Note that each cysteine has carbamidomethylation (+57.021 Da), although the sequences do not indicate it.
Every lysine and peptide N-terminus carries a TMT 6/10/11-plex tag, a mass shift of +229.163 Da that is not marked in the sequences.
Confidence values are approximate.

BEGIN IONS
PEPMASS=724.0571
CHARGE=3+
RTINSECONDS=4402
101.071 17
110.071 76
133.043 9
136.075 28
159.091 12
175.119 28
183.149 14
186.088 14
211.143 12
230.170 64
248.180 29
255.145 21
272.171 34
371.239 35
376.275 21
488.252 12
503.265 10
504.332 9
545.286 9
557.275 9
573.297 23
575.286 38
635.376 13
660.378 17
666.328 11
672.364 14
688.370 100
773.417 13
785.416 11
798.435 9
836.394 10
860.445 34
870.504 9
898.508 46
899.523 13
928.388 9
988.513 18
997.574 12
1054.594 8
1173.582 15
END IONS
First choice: EESLPLVGQQSTVSDVPR
Estimated confidence: 99%
Elemental formula: C90[13C]4H157N24[15N]O33; Precursor error: +0.7 ppm; Share of listed intensity explained: 68%
Labelled peaks:
y1: 175.119
y2: 272.171
y3: 371.239
y5: 573.297
y6: 672.364
y7: 773.417
y8: 860.445
y11: 1173.582
y15++: 798.435
b2: 488.252
b3: 575.286
b4: 688.370
b5: 785.416
b6: 898.508
b7: 997.574
b8: 1054.594
y2-NH3: 255.145
b3-H2O: 557.275
a4: 660.378
internal LP-CO: 183.149
internal GQ: 186.088
internal LP: 211.143
imm. Q: 101.071
intact tag: 230.170

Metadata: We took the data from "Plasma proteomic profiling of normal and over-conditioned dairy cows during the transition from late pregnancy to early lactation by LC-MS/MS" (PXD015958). The material is from Bos taurus. Sample conditions: strain: Holstein; material: blood plasma. The proteins had been digested by trypsin. Spectra from Q Exactive Plus.